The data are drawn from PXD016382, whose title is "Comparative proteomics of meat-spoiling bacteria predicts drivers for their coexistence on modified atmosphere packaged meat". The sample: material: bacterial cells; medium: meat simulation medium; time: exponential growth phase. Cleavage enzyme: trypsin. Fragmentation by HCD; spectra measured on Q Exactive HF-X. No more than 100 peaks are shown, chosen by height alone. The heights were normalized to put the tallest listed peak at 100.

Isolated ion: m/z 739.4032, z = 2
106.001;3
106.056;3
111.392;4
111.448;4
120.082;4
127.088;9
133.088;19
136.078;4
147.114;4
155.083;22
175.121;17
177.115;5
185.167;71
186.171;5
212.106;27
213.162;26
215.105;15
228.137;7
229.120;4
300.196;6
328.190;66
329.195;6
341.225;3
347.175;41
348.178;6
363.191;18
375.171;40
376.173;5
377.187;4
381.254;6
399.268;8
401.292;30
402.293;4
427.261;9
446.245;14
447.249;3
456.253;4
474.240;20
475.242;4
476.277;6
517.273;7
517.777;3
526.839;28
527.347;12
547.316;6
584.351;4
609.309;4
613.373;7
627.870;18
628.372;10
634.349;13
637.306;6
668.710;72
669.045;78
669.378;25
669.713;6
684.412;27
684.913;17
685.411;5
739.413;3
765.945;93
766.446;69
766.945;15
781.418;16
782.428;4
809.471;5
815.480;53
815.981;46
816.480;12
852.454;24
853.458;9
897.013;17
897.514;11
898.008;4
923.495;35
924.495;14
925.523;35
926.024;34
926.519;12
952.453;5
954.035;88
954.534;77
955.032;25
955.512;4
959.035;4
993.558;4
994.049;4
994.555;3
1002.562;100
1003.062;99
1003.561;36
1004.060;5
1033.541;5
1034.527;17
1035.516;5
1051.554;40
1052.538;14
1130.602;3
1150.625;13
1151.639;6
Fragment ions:
* 120.08 = imm(F)
* 147.11 = y1
* 215.11 = b2
* 300.20 = a3
* 328.19 = b3
* 329.20 = b3 13C
* 341.23 = LVQ internal
* 363.19 = y3
* 377.19 = AAFS internal
* 427.26 = b4
* 456.25 = DLVQ internal
* 476.28 = y4
* 517.27 = y10-H2O 2+
* 517.78 = y10-H2O 2+ 13C
* 547.32 = y5
* 634.35 = y6
* 781.42 = y7
* 782.43 = y7 13C
* 852.45 = y8
* 853.46 = y8 13C
* 923.50 = y9
* 924.50 = y9 13C
* 1033.54 = y10-H2O
* 1034.53 = y10-NH3
* 1051.55 = y10
* 1150.63 = y11
* 1151.64 = y11 13C
Sequences that fit:
* VDLVQAAFSAISEK (90%)
Chemical formula: C66H108N16O22; Precursor error: +6.4 ppm; Bonds covered: 11 of 13; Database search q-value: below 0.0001; Source protein: ADP-dependent (S)-NAD(P)H-hydrate dehydratase (nnrD, A0AB35G0Z7); Location: 104-117; Organism: Leuconostoc gelidum; Neutral mass: 1476.792 Da; Order not shown by the fragments: V1-D2, S12-E13